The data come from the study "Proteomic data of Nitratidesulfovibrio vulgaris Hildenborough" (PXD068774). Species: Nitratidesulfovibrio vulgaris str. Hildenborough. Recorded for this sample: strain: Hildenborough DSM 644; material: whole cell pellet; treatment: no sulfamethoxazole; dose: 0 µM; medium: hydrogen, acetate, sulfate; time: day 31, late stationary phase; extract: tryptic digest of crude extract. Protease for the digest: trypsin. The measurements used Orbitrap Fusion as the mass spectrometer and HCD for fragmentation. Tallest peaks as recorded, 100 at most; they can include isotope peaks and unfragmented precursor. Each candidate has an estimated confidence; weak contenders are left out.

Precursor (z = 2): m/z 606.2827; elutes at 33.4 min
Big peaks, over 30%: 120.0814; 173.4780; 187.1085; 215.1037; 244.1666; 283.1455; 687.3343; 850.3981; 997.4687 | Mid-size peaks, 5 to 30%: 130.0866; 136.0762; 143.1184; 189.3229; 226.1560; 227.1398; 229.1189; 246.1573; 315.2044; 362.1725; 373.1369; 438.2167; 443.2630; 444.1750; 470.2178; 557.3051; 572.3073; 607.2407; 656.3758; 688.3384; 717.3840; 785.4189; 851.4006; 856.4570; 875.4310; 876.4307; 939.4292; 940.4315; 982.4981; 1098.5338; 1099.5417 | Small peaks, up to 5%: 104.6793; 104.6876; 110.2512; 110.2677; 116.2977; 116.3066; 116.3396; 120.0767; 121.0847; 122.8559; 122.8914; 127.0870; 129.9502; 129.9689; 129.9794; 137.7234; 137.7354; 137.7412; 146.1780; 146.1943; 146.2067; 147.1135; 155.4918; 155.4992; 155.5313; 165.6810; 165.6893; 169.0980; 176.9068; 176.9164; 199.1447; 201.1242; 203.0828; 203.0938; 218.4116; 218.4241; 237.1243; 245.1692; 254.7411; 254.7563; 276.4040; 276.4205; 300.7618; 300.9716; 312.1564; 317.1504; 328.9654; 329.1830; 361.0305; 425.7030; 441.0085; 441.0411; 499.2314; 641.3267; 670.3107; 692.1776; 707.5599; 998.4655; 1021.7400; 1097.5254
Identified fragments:
147.1135 y1 +K
244.1666 y2 +P
315.2044 y3 +A
443.2630 y4 +Q
572.3073 y5 +E
687.3343 y6 +D
850.3981 y7 +Y
425.7030 y7++
997.4687 y8 +F
215.1037 b2 +DV
362.1725 b3 +F
130.0866 y1-NH3
226.1560 y2-H2O
227.1398 y2-NH3
670.3107 y6-NH3
187.1085 a2
169.0980 internal-AP
373.1369 internal-DEQ
444.1750 internal-DEQA
120.0814 F immonium
136.0762 Y immonium
121.0847 F immonium isotope
245.1692 y2 isotope
688.3384 y6 isotope
851.4006 y7 isotope
998.4655 y8 isotope
Best hit: DVFYDEQAPK (confident)
Mods: none; Calculated mass: 1210.5506 Da; Explained intensity: 55%; Species: Nitratidesulfovibrio vulgaris; Precursor neutral mass: 1210.551 Da; Order not fixed by the main ion series: D1-V2